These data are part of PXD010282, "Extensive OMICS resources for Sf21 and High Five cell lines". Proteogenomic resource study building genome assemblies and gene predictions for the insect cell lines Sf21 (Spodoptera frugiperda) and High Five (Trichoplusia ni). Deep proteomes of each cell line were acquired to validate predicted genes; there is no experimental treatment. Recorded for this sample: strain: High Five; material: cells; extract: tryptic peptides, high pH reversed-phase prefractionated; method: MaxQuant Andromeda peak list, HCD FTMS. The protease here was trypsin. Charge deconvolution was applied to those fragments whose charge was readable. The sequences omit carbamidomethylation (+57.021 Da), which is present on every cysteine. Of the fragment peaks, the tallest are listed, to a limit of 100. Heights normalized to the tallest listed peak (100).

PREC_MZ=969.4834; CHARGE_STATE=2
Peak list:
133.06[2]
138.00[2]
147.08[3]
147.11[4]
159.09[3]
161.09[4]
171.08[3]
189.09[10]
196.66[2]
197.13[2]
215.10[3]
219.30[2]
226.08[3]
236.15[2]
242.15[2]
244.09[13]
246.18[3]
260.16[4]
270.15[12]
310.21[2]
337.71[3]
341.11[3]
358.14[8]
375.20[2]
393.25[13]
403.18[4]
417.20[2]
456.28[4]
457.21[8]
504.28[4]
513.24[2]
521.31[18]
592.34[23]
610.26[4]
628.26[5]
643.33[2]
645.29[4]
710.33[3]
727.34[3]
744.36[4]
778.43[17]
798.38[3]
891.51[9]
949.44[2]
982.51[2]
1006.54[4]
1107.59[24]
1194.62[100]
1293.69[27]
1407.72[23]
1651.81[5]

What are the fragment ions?
* 147.11 = y1
* 159.09 = imm. W
* 161.09 = a2
* 171.08 = b2-H2O
* 189.09 = b2
* 215.10 = VD internal
* 244.09 = DQ internal
* 246.18 = y2
* 260.16 = a3
* 270.15 = b3-H2O
* 358.14 = DQN internal
* 375.20 = QFV internal
* 393.25 = y3
* 403.18 = b4
* 417.20 = STDL internal
* 457.21 = VDQN internal
* 504.28 = y4-NH3
* 513.24 = b5-H2O
* 521.31 = y4
* 592.34 = y5
* 628.26 = b6-NH3
* 645.29 = b6
* 744.36 = b7
* 778.43 = y6
* 891.51 = y7
* 1006.54 = y8
* 1107.59 = y9
* 1194.62 = y10
* 1293.69 = y11
* 1407.72 = y12

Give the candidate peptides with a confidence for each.
STVDQNVSTDLWAQFVK [99%]

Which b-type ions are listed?
b2, b4, b6 and b7.